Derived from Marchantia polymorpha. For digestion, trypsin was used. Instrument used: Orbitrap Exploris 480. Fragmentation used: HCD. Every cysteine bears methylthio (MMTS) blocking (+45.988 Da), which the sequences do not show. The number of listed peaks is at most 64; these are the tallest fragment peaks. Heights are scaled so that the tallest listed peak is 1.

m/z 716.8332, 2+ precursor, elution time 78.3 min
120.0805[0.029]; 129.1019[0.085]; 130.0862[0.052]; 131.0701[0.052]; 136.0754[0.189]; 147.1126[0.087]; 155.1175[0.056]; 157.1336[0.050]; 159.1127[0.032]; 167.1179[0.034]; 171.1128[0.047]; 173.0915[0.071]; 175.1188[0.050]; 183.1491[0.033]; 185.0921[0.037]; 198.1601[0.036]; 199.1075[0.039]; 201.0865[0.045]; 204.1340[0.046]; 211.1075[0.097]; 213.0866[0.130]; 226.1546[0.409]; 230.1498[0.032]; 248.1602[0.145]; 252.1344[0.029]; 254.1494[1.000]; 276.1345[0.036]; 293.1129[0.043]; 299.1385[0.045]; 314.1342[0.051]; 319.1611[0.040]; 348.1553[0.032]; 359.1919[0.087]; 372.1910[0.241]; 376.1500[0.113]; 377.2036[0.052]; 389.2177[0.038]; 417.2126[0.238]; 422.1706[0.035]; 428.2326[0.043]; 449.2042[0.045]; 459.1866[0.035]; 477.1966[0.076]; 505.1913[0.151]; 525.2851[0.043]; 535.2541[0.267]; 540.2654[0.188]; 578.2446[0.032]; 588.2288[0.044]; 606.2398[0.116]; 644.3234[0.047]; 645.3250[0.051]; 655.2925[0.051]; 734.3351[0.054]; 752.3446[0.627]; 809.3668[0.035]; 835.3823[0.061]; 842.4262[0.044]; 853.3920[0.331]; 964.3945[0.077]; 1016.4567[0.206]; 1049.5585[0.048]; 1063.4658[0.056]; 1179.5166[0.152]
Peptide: (+26.02)-LNYYTPDYETK
Conf.: 0.90
Mods: an acetaldehyde adduct on the N-terminus | Mass error: -2.8 ppm | Share of listed intensity explained: 71% | Cleavages seen: 9 of 10 | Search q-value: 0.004 | Measured neutral mass: 1431.652 Da
Identified fragments: 129.1019 y1-H2O | 130.0862 y1-NH3 | 136.0754 immonium Y | 147.1126 y1 | 171.1128 internal TP-CO | 185.0921 internal PD-CO | 199.1075 internal TP | 213.0866 internal PD | 226.1546 a2 | 230.1498 y2-H2O | 248.1602 y2 | 254.1494 b2 | 293.1129 internal YE | 314.1342 internal TPD | 359.1919 y3-H2O | 376.1500 internal PDY | 377.2036 y3 | 389.2177 a3 | 417.2126 b3 | 477.1966 internal YTPD | 505.1913 internal PDYE | 540.2654 y4 | 606.2398 internal PDYET | 655.2925 y5 | 734.3351 y6-H2O | 752.3446 y6 | 835.3823 y7-H2O | 853.3920 y7 | 1016.4567 y8 | 1179.5166 y9